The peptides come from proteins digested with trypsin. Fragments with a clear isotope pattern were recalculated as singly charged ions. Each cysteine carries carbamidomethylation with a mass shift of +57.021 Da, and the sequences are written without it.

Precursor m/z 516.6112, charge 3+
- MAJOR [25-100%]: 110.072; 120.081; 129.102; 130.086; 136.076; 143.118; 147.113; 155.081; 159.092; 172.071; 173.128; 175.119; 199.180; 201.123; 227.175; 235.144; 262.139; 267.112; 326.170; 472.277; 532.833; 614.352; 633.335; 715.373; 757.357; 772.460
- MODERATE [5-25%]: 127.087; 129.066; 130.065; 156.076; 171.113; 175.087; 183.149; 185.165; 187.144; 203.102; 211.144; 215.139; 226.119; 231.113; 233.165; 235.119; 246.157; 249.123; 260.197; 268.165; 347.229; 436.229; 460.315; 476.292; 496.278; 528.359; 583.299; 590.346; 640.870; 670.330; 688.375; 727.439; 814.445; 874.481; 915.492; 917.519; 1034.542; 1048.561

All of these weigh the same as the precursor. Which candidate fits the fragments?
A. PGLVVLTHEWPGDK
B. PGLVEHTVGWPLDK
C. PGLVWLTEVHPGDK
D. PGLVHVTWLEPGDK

Select B (PGLVEHTVGWPLDK). Count of matched b and y ions: 4 for A, 10 for B, 4 for C and 4 for D.

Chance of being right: 99%
What each peak is: 110.072 H immonium, 147.113 y1, 472.277 y4, 129.102 y1-H2O, 130.086 y1-NH3, 262.139 y2, 155.081 b2, 633.335 b6, 715.373 y6, 326.170 int(PLD), 159.092 W immonium, 127.087 a2, 268.165 b3, 1034.542 y9-H2O, 814.445 y7, 496.278 b5, 915.492 y8, 688.375 y12-H2O++